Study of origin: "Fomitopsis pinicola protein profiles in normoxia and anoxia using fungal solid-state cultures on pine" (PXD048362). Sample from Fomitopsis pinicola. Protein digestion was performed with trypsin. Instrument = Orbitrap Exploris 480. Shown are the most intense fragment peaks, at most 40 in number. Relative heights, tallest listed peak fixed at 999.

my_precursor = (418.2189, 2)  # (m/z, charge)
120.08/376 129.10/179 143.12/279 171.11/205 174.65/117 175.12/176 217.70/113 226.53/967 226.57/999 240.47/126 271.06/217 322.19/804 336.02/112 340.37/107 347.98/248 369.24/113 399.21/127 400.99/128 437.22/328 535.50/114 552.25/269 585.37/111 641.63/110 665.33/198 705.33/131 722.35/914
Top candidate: LGLDDFR (prob. 99%)
Mods: none
Chemical formula: C37H58N10O12
Monoisotopic mass: 834.4236 Da
Precursor mass error: -0.4 ppm
Precursor neutral mass: 834.423 Da
Stretches of unproven order: none
Peak identities: imm(F) (120.08); a2 (143.12); b2 (171.11); y1 (175.12); y2 (322.19); y3 (437.22); y4 (552.25); y5 (665.33); y6-NH3 (705.33); y6 (722.35)